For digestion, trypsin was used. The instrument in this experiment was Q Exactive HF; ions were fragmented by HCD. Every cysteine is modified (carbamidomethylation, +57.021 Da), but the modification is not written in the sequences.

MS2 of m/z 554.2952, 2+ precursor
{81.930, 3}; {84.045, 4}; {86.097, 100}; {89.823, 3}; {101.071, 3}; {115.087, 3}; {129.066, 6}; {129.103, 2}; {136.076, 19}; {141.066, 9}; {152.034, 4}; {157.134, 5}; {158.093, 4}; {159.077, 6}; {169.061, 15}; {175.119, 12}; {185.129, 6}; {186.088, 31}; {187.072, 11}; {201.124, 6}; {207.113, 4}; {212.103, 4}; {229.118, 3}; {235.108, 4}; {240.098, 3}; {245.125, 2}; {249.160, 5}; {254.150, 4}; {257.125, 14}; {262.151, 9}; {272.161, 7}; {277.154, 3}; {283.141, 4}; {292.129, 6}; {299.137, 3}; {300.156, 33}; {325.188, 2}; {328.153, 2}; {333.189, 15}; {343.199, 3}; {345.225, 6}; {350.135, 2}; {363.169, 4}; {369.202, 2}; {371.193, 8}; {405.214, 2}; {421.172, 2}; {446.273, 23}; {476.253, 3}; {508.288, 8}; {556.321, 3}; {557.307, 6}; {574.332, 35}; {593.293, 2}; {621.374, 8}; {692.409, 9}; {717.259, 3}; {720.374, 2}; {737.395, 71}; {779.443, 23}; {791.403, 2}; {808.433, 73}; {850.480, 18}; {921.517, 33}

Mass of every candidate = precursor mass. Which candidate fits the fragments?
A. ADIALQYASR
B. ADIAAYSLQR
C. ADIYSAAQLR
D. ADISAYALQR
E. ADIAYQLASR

E, ADIAYQLASR. Per candidate, the matched b and y ions number 10 for A, 8 for B, 5 for C, 5 for D and 12 for E.

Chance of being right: 0.99
Peak assignments: 86.10 imm. L/I | 808.43 y7 | 737.40 y6 | 574.33 y5 | 921.52 y8 | 300.16 b3 | 446.27 y4 | 136.08 imm. Y | 169.06 b2-H2O | 333.19 y3 | 175.12 y1 | 187.07 b2 | 262.15 y2 | 371.19 b4 | 272.16 a3 | 159.08 a2 | 292.13 int YQ | 557.31 y5-NH3 | 201.12 int DI-CO | 185.13 int IA | 157.13 int IA-CO | 363.17 int AYQ | 84.05 imm. Q-NH3 | 235.11 int AY | 158.09 y1-NH3 | 207.11 int AY-CO | 229.12 int DI | 556.32 y5-H2O | 343.20 a4 | 101.07 imm. Q | 476.25 int IAYQ | 791.40 y7-NH3 | 245.13 y2-NH3 | 720.37 y6-NH3 | 405.21 int YQL | 369.20 y6²⁺
Probably co-isolated: GQAASALYGIR/2 at m/z 553.80, with 186.09 b2 | 257.13 b3 | 345.23 y3 | 508.29 y4 | 621.37 y5 | 692.41 y6 | 779.44 y7 | 850.48 y8